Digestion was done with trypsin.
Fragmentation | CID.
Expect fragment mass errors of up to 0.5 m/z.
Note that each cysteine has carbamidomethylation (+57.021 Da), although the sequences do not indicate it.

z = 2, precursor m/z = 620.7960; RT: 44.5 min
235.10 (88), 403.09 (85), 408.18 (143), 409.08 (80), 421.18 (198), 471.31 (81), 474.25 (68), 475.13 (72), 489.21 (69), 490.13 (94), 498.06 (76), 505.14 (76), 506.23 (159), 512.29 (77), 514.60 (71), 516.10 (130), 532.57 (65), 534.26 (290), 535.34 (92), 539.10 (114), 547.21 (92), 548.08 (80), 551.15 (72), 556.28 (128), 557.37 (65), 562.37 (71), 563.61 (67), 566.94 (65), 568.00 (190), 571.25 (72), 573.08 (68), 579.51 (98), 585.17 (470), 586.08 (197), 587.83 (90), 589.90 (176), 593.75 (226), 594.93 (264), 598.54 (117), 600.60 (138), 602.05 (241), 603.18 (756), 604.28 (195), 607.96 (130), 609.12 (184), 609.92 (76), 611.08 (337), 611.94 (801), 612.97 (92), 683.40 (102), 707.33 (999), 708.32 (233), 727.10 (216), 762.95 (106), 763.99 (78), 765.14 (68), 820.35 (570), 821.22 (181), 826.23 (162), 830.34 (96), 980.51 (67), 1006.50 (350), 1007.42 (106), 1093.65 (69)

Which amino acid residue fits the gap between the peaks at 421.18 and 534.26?
Peak-to-peak difference 113.08; matches leucine or isoleucine (L/I), residue mass 113.08.

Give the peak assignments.
408.18 y_3 +FNK, 707.33 y_6 +SPD, 820.35 y_7 +I, 1006.50 y_9 +GE, 1093.65 y_10 +S, 547.21 y_10 2+, 235.10 b_2 +FS, 421.18 b_4 +GE, 534.26 b_5 +I, 980.51 b_9, 505.14 y_4-H2O, 403.09 b_4-H2O, 506.23 y_4-NH3 or a_5, 603.18 b_6-H2O or y_5-NH3, 611.94 p-H2O 2+, 535.34 b_5 isotope, 708.32 y_6 isotope, 821.22 y_7 isotope, 1007.42 y_9 isotope

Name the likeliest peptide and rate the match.
* FSGEISPDFNK	confident, 99%